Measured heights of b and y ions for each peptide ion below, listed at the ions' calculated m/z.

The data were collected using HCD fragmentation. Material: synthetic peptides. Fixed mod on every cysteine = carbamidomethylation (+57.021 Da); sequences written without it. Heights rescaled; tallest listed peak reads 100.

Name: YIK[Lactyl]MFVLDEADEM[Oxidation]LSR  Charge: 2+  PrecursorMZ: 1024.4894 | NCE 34
175.119	24	y1
262.151	11	y2
277.155	9	b2
375.235	4	y3
477.271	100	b3
522.270	3	y4
608.311	10	b4
651.313	14	y5
755.380	7	b5
766.340	9	y6
837.375	12	b13++
837.377	12	y7
966.420	21	y8
1081.447	35	y9
1194.531	52	y10
1211.602	3	b9
1293.599	26	y11
1440.667	30	y12
1571.708	22	y13
1771.824	5	y14

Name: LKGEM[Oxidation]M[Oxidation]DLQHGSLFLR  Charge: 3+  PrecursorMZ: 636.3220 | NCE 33
175.119	22	y1
218.139	5	y3++
242.186	18	b2
288.203	6	y2
299.208	2	b3
415.238	35	y7++
419.178	4	b7++
428.250	2	b4
435.271	9	y3
535.809	10	y9++
548.355	8	y4
575.286	1	b5
593.322	3	y10++
635.388	18	y5
636.789	6	b11++
666.840	5	y11++
680.305	4	b12++
692.409	100	y6
722.321	2	b6
740.358	8	y12++
804.879	3	y13++
829.468	76	y7
833.390	45	y14++
837.348	9	b7
897.437	6	y15++
950.432	4	b8
957.526	27	y8
1070.611	13	y9
1078.491	6	b9
1185.637	10	y10
1332.673	2	y11

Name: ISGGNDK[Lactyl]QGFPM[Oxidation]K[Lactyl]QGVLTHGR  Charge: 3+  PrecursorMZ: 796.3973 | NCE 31
175.119	24	y1
185.103	8	y3++
201.123	38	b2
232.140	34	y2
235.627	4	y4++
258.145	4	b3
292.169	2	y5++
315.166	6	b4
341.703	3	y6++
369.199	43	y3
370.214	12	y7++
372.680	2	b7++
434.243	7	y8++
436.709	4	b8++
470.247	46	y4
534.301	10	y9++
538.754	2	b10++
544.236	15	b6
583.331	47	y5
587.280	12	b11++
607.819	2	y10++
656.346	100	y11++
682.399	18	y6
729.880	10	y12++
739.421	72	y7
744.352	6	b7
758.390	24	y13++
822.420	16	y14++
867.480	46	y8
872.411	4	b8
902.930	1	b16++
922.478	15	y15++
929.432	9	b9
979.991	5	y16++
1037.013	2	y17++
1065.523	3	y18++
1076.501	14	b10
1078.526	2	b19++
1094.034	15	y19++
1107.036	3	b20++
1137.550	20	y20++
1173.553	1	b11
1214.631	7	y10
1311.684	19	y11
1320.589	1	b12
1515.774	4	y13

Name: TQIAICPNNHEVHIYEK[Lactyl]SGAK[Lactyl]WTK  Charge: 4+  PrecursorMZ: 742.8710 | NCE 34
147.113	7	y1
230.114	100	b2
248.160	12	y2
343.198	9	b3
414.235	5	b4
434.240	17	y3
525.285	2	y8++
589.806	2	y9++
634.356	8	y4
671.338	1	y10++
705.393	3	y5
727.880	2	y11++
736.357	3	b18+++
757.862	1	b13++
761.378	10	y18+++
762.414	17	y6
796.409	4	y12++
849.446	28	y7
978.994	5	y15++
1036.016	3	y16++
1049.563	16	y8
1093.037	3	y17++
1141.564	40	y18++
1168.060	2	b20++
1178.605	16	y9
1278.590	12	b11
1341.668	33	y10
1370.182	33	y22++
1454.753	8	y11
1591.812	6	y12
1690.880	4	y13
1819.922	2	y14

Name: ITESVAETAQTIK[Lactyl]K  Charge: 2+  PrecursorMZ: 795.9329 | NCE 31
147.113	45	y1
215.139	55	b2
344.182	16	b3
347.229	55	y2
431.214	21	b4
460.313	14	y3
530.282	5	b5
561.361	27	y4
601.319	3	b6
689.419	14	y5
722.880	1	b13++
730.362	9	b7
739.391	1	y13++
760.456	37	y6
831.409	3	b8
861.504	47	y7
902.447	1	b9
990.547	54	y8
1061.584	100	y9
1160.652	16	y10
1247.684	20	y11
1376.727	15	y12
1477.774	6	y13

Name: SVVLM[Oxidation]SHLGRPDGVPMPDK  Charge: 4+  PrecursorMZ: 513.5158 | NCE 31
147.113	83	y1
180.100	7	y3++
187.108	94	b2
262.140	12	y2
286.176	7	b3
359.193	100	y3
372.191	3	y7++
390.197	24	y11+++
473.578	3	y13+++
490.233	2	y4
551.601	42	y15+++
556.282	1	y10++
584.793	18	y11++
587.286	24	y5
589.296	94	y16+++
622.318	56	y17+++
633.328	4	b6
641.335	28	y12++
654.840	5	b12++
686.354	3	y6
709.864	24	y13++
732.885	2	b14++
743.376	16	y7
753.380	21	y14++
826.898	18	y15++
883.440	10	y16++
955.455	6	y9
1168.578	2	y11

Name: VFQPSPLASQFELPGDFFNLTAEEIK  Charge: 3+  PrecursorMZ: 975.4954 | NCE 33
147.113	48	y1
247.144	9	b2
260.197	13	y2
375.203	27	b3
389.239	44	y3
656.340	84	b6
769.424	100	b7
1275.642	17	y23++

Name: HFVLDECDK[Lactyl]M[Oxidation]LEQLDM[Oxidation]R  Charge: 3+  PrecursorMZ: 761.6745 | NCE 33
175.119	100	y1
285.135	64	b2
322.154	57	y2
384.203	26	b3
437.181	33	y3
497.287	12	b4
550.265	22	y4
612.314	24	b5
678.324	39	y5
741.357	24	b6
807.367	44	y6
920.451	32	y7